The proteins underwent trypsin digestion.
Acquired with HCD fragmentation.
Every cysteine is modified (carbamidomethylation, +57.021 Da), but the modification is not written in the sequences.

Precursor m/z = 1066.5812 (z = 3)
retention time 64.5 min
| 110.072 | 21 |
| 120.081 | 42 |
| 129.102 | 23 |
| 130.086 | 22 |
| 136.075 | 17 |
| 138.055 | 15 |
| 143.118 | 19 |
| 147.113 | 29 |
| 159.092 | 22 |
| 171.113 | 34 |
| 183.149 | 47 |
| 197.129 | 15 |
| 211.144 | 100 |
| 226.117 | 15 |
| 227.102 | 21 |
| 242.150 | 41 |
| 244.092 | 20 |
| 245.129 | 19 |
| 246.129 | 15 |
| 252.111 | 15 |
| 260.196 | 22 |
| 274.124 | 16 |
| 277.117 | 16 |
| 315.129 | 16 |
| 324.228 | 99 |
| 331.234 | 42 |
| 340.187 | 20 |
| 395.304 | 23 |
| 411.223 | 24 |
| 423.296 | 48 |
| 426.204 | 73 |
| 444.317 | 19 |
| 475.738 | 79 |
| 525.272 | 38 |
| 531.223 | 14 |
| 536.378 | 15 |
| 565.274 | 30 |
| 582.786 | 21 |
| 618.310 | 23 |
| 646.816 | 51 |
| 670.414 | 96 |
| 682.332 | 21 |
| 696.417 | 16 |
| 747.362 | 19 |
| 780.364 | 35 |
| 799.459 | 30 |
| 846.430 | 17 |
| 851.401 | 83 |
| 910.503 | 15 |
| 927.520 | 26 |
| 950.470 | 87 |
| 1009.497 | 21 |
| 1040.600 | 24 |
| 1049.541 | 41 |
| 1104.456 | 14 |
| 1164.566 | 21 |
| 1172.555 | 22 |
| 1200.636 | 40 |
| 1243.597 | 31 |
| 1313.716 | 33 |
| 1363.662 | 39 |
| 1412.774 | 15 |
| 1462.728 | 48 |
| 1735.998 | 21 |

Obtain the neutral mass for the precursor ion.
The expression (m/z − 1.00728) × 3 evaluates to 3196.722 Da.

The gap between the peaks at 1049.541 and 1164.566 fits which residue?
The gap amounts to 115.025; the matching residue is aspartate (D) at residue mass 115.027.

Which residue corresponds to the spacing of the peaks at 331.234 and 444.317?
Gap 113.083: leucine or isoleucine (L/I), residue mass 113.084.

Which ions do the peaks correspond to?
147.11 → y1 +K
260.20 → y2 +L
331.23 → y3 +A
444.32 → y4 +I
670.41 → y6 +PE
799.46 → y7 +E
927.52 → y8 +Q
1040.60 → y9 +I
1200.64 → y10 +C
1313.72 → y11 +L
1412.77 → y12 +V
1736.00 → y15 +PLL
252.11 → b2 +HN
565.27 → b5 +AEL
780.36 → b7 +SQ
851.40 → b8 +A
426.20 → b8++
950.47 → b9 +V
475.74 → b9++
1049.54 → b10 +V
525.27 → b10++
1164.57 → b11 +D
582.79 → b11++
618.31 → b12++ +A
646.82 → b13++ +G
1363.66 → b14 +A
682.33 → b14++
1462.73 → b15 +V
129.10 → y1-H2O
130.09 → y1-NH3
143.12 → internal AV-CO
171.11 → internal AV
183.15 → internal PL-CO
197.13 → internal VP
211.14 → internal PL
227.10 → internal EP
242.15 → internal IQ
244.09 → internal DAG
246.13 → internal LC-CO
274.12 → internal LC
315.13 → internal NAE
324.23 → internal PLL
340.19 → internal PEI
411.22 → internal PEIA
423.30 → internal VPLL
531.22 → internal CIQE
536.38 → internal PLLVL
696.42 → internal PLLVLC
110.07 → imm H

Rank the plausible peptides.
HNAELSQAVVDAGAVPLLVLCIQEPEIALK
Estimated confidence: 0.99
Lower-ranked matches: nothing close

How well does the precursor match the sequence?
Calculated m/z: 1066.5795; error: +1.6 ppm.